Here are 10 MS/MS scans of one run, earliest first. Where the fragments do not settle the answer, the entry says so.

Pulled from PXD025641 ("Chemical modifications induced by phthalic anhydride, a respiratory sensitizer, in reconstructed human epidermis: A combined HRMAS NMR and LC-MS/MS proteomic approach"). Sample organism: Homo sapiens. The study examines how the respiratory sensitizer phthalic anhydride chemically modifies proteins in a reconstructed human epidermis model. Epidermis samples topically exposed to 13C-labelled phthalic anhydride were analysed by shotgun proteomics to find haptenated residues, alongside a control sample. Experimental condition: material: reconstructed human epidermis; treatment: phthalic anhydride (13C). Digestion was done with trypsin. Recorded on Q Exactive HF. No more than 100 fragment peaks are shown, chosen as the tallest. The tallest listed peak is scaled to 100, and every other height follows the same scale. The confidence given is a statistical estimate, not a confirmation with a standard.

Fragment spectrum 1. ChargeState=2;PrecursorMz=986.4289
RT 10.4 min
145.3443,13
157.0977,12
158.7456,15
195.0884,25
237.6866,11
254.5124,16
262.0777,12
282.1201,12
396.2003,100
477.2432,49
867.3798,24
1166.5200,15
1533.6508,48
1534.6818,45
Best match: HGSRHQ[Deamidated]QSADSSTDSGTGR
P(correct): 25%
Runners-up: HGSRHQQ[Deamidated]SADSSTDSGTGR, 25%; HGSRHQQSADSSTDSGTGR at M+1, 5%
A deamidated peptide is hard to tell from a heavier isotope of the unmodified one.
Marked peaks (top candidate): 195.0884 -> b2, 282.1201 -> b3, 477.2432 -> y5, 867.3798 -> y9

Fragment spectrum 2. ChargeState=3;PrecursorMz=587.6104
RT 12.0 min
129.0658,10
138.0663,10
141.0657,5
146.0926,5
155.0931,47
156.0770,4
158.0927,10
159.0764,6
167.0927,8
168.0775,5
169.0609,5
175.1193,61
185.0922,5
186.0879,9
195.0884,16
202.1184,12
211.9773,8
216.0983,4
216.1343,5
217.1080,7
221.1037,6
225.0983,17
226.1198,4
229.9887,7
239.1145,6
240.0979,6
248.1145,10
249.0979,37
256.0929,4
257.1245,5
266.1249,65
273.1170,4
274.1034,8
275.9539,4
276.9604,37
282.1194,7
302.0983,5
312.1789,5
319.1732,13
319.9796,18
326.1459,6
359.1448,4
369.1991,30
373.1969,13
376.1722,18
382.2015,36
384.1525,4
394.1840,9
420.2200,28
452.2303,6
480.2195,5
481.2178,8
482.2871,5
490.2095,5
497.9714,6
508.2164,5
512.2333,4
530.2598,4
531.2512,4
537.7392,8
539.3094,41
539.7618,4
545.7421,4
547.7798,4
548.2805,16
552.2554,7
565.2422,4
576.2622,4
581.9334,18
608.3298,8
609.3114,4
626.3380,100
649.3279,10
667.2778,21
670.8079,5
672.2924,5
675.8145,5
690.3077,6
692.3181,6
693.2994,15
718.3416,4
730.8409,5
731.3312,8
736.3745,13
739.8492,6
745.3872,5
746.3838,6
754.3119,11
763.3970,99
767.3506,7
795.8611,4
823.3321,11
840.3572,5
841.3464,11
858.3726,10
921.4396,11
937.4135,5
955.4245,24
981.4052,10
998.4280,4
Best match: HQQSADSSRHSGIGHR at M+1
P(correct): 90%
Marked peaks: 141.0657 -> internal-SA-H2O, 158.0927 -> y1-NH3, 159.0764 -> internal-SA, 167.0927 -> internal-GH-CO, 175.1193 -> y1, 195.0884 -> internal-GH, 216.0983 -> internal-QS, 225.0983 -> internal-HS, 248.1145 -> b2-H2O, 249.0979 -> b2-NH3, 256.0929 -> internal-SAD-H2O, 257.1245 -> internal-QQ, 266.1249 -> b2, 274.1034 -> internal-SAD, 282.1194 -> internal-HSG, 312.1789 -> y2, 369.1991 -> y3, 373.1969 -> y7-H2O²⁺, 376.1722 -> b3-H2O, 382.2015 -> y7²⁺, 394.1840 -> b3, 481.2178 -> b4, 482.2871 -> y4, 539.3094 -> y5, 552.2554 -> b5, 608.3298 -> y6-H2O, 609.3114 -> y6-NH3, 626.3380 -> y6, 667.2778 -> b6, 745.3872 -> y7-H2O, 746.3838 -> y7-H2O+i, 754.3119 -> b7, 763.3970 -> y7, 823.3321 -> b8-H2O, 841.3464 -> b8

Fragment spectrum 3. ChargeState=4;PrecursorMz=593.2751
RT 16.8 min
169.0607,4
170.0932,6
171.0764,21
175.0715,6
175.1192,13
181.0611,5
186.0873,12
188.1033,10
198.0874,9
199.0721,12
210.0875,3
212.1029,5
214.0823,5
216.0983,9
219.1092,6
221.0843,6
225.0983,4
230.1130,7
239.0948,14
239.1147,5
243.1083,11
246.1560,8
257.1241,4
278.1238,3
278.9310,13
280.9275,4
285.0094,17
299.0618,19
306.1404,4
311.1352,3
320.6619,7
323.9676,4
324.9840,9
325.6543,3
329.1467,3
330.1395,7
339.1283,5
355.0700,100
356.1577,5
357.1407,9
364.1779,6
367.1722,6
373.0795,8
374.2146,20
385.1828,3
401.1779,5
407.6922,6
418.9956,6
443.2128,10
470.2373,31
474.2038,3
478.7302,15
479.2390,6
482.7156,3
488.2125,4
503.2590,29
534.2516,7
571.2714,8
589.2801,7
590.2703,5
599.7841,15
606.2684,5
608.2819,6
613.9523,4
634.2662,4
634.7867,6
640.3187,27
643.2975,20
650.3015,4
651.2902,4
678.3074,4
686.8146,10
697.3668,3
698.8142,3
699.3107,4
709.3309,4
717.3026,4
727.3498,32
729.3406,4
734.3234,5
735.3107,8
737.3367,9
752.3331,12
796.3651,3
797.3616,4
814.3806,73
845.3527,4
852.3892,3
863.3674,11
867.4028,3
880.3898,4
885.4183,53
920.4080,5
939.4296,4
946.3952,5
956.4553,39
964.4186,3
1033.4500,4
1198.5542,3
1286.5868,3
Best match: QSGTR[Deamidated]HTQTSSGGQAASSHEQAR
P(correct): 99%
Marked peaks: 175.0715 -> internal-SS, 175.1192 -> y1, 186.0873 -> internal-GQ, 188.1033 -> a2, 198.0874 -> b2-H2O, 199.0721 -> b2-NH3, 212.1029 -> internal-TQ-H2O, 216.0983 -> b2, 225.0983 -> internal-SH, 230.1130 -> internal-TQ, 239.1147 -> internal-HT, 243.1083 -> internal-GGQ, 246.1560 -> y2, 257.1241 -> b7³⁺, 311.1352 -> internal-EQA-H2O, 320.6619 -> y5²⁺, 325.6543 -> b6-H2O²⁺, 329.1467 -> internal-EQA, 330.1395 -> internal-SGGQ, 356.1577 -> b4-H2O, 357.1407 -> b4-NH3, 364.1779 -> y6²⁺, 367.1722 -> internal-HTQ, 374.2146 -> y3, 385.1828 -> b7²⁺, 407.6922 -> y7²⁺, 443.2128 -> y8²⁺, 478.7302 -> y9²⁺, 503.2590 -> y4, 534.2516 -> b10-H2O²⁺, 571.2714 -> y11²⁺, 599.7841 -> y12²⁺, 606.2684 -> b12-H2O²⁺, 613.9523 -> y18³⁺, 634.7867 -> b13-H2O²⁺, 640.3187 -> y5, 643.2975 -> y13²⁺, 650.3015 -> b6-H2O, 651.2902 -> b6-NH3, 678.3074 -> y14-NH3²⁺, 686.8146 -> y14²⁺, 698.8142 -> b14-H2O²⁺, 699.3107 -> b14-NH3²⁺, 727.3498 -> y6, 737.3367 -> y15²⁺, 752.3331 -> b7-NH3, 796.3651 -> y7-H2O, 797.3616 -> y7-NH3, 814.3806 -> y7, 867.4028 -> y8-H2O, 880.3898 -> b8-NH3, 885.4183 -> y8, 939.4296 -> y9-NH3, 956.4553 -> y9, 1198.5542 -> y12

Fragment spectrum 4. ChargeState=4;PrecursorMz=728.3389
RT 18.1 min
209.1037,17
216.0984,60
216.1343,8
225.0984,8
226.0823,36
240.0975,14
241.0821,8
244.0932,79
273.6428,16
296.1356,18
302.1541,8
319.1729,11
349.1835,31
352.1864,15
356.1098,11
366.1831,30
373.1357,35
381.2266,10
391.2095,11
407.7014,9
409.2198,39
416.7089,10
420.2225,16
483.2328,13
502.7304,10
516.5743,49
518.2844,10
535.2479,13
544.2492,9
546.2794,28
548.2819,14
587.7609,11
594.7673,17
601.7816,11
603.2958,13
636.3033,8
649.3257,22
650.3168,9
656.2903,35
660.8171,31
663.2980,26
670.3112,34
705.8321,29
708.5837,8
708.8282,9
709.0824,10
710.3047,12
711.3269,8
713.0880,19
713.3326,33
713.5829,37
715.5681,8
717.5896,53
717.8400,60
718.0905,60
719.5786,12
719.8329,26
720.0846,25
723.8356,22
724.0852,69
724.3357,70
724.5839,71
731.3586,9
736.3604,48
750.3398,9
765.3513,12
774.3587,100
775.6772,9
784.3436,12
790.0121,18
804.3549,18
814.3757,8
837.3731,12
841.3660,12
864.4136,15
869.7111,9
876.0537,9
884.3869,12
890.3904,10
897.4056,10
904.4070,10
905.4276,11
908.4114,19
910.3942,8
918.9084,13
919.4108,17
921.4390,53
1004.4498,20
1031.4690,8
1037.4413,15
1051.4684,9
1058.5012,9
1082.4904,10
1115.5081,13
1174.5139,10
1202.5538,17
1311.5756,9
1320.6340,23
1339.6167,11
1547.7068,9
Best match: HGTIHGQTGDTTR[Deamidated]HAHSGHGQSTQTGSR
P(correct): 90%
Marked peaks: 273.6428 -> b5²⁺, 296.1356 -> b3, 302.1541 -> b6²⁺, 319.1729 -> y3, 366.1831 -> b7²⁺, 381.2266 -> a4, 391.2095 -> b4-H2O, 407.7014 -> b8-H2O²⁺, 409.2198 -> b4, 416.7089 -> b8²⁺, 420.2225 -> y4, 502.7304 -> b10²⁺, 516.5743 -> y15³⁺, 518.2844 -> a5, 544.2492 -> b11-H2O²⁺, 546.2794 -> b5, 548.2819 -> y5, 594.7673 -> b12-H2O²⁺, 601.7816 -> y12²⁺, 603.2958 -> b6, 636.3033 -> y18³⁺, 649.3257 -> y6, 670.3112 -> y13²⁺, 705.8321 -> y14²⁺, 723.8356 -> precursor-H2O⁴⁺, 724.0852 -> precursor-NH3⁴⁺, 724.3357 -> precursor-NH3⁴⁺+i, 724.5839 -> precursor-NH3⁴⁺+2i, 731.3586 -> b7, 736.3604 -> y7, 765.3513 -> y15-H2O²⁺, 774.3587 -> y15²⁺, 864.4136 -> y8, 904.4070 -> y9-NH3, 921.4390 -> y9, 1004.4498 -> b10, 1031.4690 -> y20-NH3²⁺, 1058.5012 -> y10, 1115.5081 -> y11, 1174.5139 -> y23-NH3²⁺, 1202.5538 -> y12, 1339.6167 -> y13, 1547.7068 -> y15

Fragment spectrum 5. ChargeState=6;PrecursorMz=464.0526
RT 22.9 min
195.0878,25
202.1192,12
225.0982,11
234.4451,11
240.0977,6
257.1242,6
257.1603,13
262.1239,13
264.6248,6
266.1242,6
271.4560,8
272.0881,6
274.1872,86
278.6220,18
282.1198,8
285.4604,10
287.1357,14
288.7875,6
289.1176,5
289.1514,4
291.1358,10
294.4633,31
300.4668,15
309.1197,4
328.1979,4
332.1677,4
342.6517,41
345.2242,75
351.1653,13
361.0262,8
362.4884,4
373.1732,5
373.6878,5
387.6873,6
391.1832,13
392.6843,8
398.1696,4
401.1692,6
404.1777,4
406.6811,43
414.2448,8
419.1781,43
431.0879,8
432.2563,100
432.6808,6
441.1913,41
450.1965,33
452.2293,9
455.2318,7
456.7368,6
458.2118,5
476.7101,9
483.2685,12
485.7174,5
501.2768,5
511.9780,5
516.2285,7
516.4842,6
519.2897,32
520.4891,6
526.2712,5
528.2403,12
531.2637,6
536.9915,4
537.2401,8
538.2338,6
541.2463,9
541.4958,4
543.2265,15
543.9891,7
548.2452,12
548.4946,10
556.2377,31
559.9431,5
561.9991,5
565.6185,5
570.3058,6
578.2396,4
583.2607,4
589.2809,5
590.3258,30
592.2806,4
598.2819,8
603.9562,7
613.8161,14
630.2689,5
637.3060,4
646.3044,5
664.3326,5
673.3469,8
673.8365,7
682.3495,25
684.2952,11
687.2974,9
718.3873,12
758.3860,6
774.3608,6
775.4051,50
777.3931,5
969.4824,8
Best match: HGSHHQQSADSSR[Deamidated]HSGIGHGQASSAVR
P(correct): 75%
Runners-up: HGSHHQQSADSSRHSGIGHGQASSAVR at M+1, 10%
A deamidated peptide is hard to tell from a heavier isotope of the unmodified one.
Marked peaks (top candidate): 195.0878 -> b2, 225.0982 -> internal-SH, 257.1242 -> internal-QQ, 257.1603 -> y2-NH3, 266.1242 -> internal-HQ, 271.4560 -> b7³⁺, 274.1872 -> y2, 278.6220 -> b5²⁺, 282.1198 -> b3, 287.1357 -> internal-QSA, 300.4668 -> b8³⁺, 328.1979 -> y3-NH3, 342.6517 -> b6²⁺, 345.2242 -> y3, 362.4884 -> b10³⁺, 391.1832 -> a4, 398.1696 -> b7-NH3²⁺, 401.1692 -> b4-H2O, 406.6811 -> b7²⁺, 414.2448 -> y4-H2O, 419.1781 -> b4, 432.2563 -> y4, 441.1913 -> b8-H2O²⁺, 450.1965 -> b8²⁺, 455.2318 -> y14³⁺, 456.7368 -> y9²⁺, 476.7101 -> b9-H2O²⁺, 485.7174 -> b9²⁺, 501.2768 -> y5-H2O, 519.2897 -> y5, 528.2403 -> a5, 543.2265 -> b10²⁺, 556.2377 -> b5, 565.6185 -> y17³⁺, 590.3258 -> y6, 603.9562 -> y18³⁺, 613.8161 -> y13²⁺, 673.8365 -> y14-NH3²⁺, 682.3495 -> y14²⁺, 684.2952 -> b6, 718.3873 -> y7, 758.3860 -> y8-NH3, 775.4051 -> y8, 969.4824 -> y10

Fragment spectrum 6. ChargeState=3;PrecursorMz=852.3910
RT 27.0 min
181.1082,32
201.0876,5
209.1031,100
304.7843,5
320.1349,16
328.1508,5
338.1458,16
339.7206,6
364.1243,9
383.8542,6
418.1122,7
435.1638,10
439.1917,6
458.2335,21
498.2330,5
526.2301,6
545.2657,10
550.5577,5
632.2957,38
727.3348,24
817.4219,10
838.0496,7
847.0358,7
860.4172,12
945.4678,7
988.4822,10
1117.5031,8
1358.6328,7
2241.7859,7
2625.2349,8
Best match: HAETSSRGQTASSHEQ[Deamidated]ARSSPGER at M+1
P(correct): 60%
Runners-up: HAETSSRGQ[Deamidated]TASSHEQARSSPGER at M+1, 20%; HAETSSRGQTASSHEQARSSPGER at M+2, 10%
A deamidated peptide is hard to tell from a heavier isotope of the unmodified one.
Marked peaks (top candidate): 181.1082 -> a2, 201.0876 -> internal-AE, 209.1031 -> b2, 320.1349 -> b3-H2O, 338.1458 -> b3, 439.1917 -> b4, 458.2335 -> y4, 526.2301 -> b5, 545.2657 -> y5, 632.2957 -> y6, 988.4822 -> y9, 1117.5031 -> y10

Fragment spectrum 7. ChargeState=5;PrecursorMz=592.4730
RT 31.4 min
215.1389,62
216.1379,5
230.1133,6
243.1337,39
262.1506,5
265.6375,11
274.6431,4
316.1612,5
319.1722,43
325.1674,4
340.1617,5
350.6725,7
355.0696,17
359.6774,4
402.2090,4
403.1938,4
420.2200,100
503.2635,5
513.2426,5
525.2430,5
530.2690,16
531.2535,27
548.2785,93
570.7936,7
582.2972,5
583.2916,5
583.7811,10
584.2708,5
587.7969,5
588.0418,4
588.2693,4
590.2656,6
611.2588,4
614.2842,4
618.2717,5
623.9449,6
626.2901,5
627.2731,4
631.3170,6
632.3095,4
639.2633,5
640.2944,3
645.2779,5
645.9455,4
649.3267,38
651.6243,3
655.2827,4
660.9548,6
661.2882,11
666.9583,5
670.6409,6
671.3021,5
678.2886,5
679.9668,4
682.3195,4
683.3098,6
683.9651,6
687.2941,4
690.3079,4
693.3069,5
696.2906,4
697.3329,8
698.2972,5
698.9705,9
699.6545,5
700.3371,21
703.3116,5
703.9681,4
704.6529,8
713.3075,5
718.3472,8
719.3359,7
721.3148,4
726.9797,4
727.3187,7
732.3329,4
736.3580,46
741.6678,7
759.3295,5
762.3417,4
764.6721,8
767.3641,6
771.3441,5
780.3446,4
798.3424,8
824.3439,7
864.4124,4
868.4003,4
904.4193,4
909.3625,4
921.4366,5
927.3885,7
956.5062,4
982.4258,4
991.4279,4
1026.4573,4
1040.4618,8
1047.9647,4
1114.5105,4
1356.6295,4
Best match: LETTHGQTGDTTR[Deamidated]HGHSGYGQSTQTGSR
P(correct): 75%
Runners-up: LETTHGQTGDTTRHGHSGYGQSTQTGSR at M+1, 10%
A deamidated peptide is hard to tell from a heavier isotope of the unmodified one.
Marked peaks (top candidate): 215.1389 -> a2, 230.1133 -> internal-QT, 243.1337 -> b2, 262.1506 -> y2, 265.6375 -> y5-H2O²⁺, 274.6431 -> y5²⁺, 316.1612 -> y6-H2O²⁺, 319.1722 -> y3, 325.1674 -> y6²⁺, 340.1617 -> internal-TTH, 359.6774 -> y7-H2O²⁺, 402.2090 -> y4-H2O, 403.1938 -> y4-NH3, 420.2200 -> y4, 530.2690 -> y5-H2O, 531.2535 -> y5-NH3, 548.2785 -> y5, 631.3170 -> y6-H2O, 640.2944 -> y18³⁺, 649.3267 -> y6, 679.9668 -> b19³⁺, 683.3098 -> y13²⁺, 703.3116 -> y14-NH3²⁺, 718.3472 -> y7-H2O, 719.3359 -> y7-NH3, 736.3580 -> y7, 741.6678 -> b21³⁺, 767.3641 -> b7, 771.3441 -> y15-H2O²⁺, 780.3446 -> y15²⁺, 864.4124 -> y8, 904.4193 -> y9-NH3, 921.4366 -> y9, 1040.4618 -> b10, 1047.9647 -> b20²⁺

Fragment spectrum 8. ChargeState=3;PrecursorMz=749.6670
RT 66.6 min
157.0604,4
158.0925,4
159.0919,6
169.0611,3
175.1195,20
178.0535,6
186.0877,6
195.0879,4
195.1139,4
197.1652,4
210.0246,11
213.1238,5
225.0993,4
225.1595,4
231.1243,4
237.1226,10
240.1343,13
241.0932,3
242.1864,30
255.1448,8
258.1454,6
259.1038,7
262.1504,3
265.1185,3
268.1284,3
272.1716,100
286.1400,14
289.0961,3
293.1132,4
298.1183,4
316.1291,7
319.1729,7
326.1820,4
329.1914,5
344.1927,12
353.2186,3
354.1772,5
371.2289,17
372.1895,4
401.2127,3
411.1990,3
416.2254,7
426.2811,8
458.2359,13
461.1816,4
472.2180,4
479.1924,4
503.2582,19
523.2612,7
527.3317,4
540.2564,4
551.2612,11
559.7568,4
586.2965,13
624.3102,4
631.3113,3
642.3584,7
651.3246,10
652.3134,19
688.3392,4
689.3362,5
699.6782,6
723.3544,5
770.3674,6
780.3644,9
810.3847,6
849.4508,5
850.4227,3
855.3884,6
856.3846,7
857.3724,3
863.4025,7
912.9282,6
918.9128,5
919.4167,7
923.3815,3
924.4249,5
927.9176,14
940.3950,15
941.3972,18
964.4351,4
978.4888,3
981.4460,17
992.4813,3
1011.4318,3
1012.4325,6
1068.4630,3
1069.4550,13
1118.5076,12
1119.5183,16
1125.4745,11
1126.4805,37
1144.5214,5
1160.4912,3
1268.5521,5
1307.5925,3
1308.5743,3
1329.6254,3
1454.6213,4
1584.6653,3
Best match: RGVITDQN[Deamidated]SDGYC[Carbamidomethyl]QTGTMSR
P(correct): 85%
Runners-up: RGVITDQ[Deamidated]NSDGYC[Carbamidomethyl]QTGTMSR, 10%
Same sequence; the site is what is uncertain.
Marked peaks (top candidate): 158.0925 -> y1-NH3, 175.1195 -> y1, 262.1504 -> y2, 426.2811 -> b4, 527.3317 -> b5, 551.2612 -> y5, 642.3584 -> b6, 652.3134 -> y6, 780.3644 -> y7, 918.9128 -> b17-H2O²⁺, 919.4167 -> b17-H2O²⁺+i, 923.3815 -> y8-NH3, 927.9176 -> b17²⁺, 940.3950 -> y8, 941.3972 -> y8+i, 1144.5214 -> b11, 1160.4912 -> y10, 1307.5925 -> b12

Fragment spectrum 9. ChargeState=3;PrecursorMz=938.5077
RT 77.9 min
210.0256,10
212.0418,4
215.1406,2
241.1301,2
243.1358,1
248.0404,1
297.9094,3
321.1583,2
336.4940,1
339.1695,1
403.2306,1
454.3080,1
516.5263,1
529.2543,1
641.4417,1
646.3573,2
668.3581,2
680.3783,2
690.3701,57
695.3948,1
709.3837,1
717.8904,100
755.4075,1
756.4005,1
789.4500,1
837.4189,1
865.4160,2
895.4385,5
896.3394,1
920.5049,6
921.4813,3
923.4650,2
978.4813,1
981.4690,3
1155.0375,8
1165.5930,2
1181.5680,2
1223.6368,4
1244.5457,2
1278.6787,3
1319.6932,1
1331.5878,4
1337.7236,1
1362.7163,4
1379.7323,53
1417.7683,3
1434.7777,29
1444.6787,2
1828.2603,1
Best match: no reliable match

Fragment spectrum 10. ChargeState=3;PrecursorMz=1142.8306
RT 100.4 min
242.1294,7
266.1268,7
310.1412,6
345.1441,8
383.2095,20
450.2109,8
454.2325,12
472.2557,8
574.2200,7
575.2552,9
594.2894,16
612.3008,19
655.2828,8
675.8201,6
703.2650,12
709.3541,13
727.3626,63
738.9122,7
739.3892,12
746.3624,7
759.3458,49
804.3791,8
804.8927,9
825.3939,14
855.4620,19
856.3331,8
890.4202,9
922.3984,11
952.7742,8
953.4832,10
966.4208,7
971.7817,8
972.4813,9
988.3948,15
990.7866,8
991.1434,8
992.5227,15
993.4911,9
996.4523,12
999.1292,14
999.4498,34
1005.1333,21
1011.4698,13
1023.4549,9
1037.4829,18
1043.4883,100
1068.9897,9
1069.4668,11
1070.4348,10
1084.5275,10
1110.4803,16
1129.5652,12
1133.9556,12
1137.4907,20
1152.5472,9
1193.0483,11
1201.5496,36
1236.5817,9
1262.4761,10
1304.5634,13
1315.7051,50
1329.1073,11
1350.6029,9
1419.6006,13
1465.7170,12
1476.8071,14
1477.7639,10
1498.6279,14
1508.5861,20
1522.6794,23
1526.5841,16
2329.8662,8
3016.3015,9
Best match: HDLGHFM[Oxidation]LRC[Carbamidomethyl]LTTDEYDGHSTYPSHQYQ at M+2
P(correct): 70%
Runners-up: HDLGH[Oxidation]FMLRC[Carbamidomethyl]LTTDEYDGHSTYPSHQYQ at M+2, 10%; H[Oxidation]DLGHFMLRC[Carbamidomethyl]LTTDEYDGHSTYPSHQYQ at M+2, 10%
Same sequence; the site is what is uncertain.
Marked peaks (top candidate): 310.1412 -> y2, 575.2552 -> y4, 759.3458 -> y6, 922.3984 -> y7, 1023.4549 -> y8, 1110.4803 -> y9, 1304.5634 -> y11, 1350.6029 -> y22-H2O²⁺, 1419.6006 -> y12